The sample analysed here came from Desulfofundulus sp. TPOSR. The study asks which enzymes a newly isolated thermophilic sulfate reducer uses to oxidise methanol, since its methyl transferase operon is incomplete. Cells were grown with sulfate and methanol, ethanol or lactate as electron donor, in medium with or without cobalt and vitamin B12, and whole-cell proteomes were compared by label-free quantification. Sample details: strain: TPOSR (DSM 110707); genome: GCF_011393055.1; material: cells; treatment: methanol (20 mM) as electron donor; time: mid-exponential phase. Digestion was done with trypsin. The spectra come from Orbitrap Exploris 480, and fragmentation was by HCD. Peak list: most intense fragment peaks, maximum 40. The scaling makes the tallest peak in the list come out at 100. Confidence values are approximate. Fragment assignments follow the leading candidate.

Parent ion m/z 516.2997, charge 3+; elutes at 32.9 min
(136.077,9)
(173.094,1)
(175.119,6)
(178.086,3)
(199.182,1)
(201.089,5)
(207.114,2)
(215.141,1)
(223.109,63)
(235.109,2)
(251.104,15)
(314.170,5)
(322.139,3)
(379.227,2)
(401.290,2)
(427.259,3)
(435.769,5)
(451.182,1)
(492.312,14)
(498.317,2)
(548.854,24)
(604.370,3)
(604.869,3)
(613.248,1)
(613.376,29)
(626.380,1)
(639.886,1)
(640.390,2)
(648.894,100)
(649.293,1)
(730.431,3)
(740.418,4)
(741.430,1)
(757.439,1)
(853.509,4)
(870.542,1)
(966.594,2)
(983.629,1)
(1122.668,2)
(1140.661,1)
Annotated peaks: y1 175.12 | y6 757.44 | y6++ 379.23 | y7 870.54 | y7++ 435.77 | y8++ 492.31 | y9++ 548.85 | y10++ 613.38 | y11++ 648.89 | y12++ 730.43 | b2 251.10 | b3 322.14 | b4 451.18 | y4-NH3 498.32 | y5-NH3 626.38 | y6-NH3 740.42 | y7-NH3 853.51 | y7-NH3++ 427.26 | y8-NH3 966.59 | y10-H2O++ 604.37 | y10-NH3++ 604.87 | y11-H2O++ 639.89 | a2 223.11 | internal-AE-CO 173.09 | internal-AE 201.09 | internal-YA-CO 207.11 | internal-YA 235.11 | internal-AEI 314.17 | Y immonium 136.08
Shortlist:
* SYAEILLNQAIRR - 0.99
Elemental formula: C68H115N21O20
Precursor error: +9.4 ppm
Explained intensity: 95%
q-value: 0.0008